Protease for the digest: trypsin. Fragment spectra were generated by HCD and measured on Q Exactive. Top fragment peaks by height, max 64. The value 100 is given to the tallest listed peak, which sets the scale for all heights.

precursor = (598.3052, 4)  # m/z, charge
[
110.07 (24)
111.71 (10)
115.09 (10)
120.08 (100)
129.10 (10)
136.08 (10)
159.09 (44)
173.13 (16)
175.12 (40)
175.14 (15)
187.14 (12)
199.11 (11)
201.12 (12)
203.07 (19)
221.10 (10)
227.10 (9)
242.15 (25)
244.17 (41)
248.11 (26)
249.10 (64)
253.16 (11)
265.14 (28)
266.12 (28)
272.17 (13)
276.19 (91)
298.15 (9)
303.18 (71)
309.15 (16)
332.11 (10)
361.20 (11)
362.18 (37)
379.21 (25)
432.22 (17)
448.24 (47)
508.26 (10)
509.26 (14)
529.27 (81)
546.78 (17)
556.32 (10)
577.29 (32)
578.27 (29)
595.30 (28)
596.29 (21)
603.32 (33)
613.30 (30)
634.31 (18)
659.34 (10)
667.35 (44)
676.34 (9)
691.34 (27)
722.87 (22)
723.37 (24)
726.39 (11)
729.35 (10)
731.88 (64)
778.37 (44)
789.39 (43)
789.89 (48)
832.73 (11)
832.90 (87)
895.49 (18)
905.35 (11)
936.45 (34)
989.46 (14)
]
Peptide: QHLFSISDEQLRPYFPEQR 0.99
Modifications: none
Molecular formula: C108H160N30O32
Intensity explained: 66%
Bond coverage: 15 of 18
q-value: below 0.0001
Interpreted peaks: 120.08 (imm F); 832.90 (y(13)²⁺); 529.27 (y(4)); 303.18 (y(2)); 731.88 (y(11)²⁺); 249.10 (b(2)-NH3); 789.89 (y(12)²⁺ M+1); 667.35 (y(10)²⁺); 789.39 (y(12)²⁺); 175.12 (y(1)); 362.18 (b(3)-NH3); 936.45 (y(7)); 603.32 (y(9)²⁺); 613.30 (b(5)); 266.12 (b(2)); 595.30 (b(5)-H2O); 265.14 (y(4)²⁺); 248.11 (b(2)-H2O); 242.15 (internal QL); 379.21 (b(3)); 723.37 (y(11)-NH3²⁺); 110.07 (imm H); 722.87 (y(11)-H2O²⁺); 203.07 (internal SD); 432.22 (y(3)); 546.78 (y(8)²⁺); 173.13 (internal SI-CO); 201.12 (internal SI); 199.11 (internal PE-CO); 361.20 (b(3)-H2O); 726.39 (b(6)); 508.26 (b(4)-H2O); 136.08 (imm Y); 332.11 (internal SDE); 227.10 (internal PE); 298.15 (b(5)-H2O²⁺); 676.34 (y(5))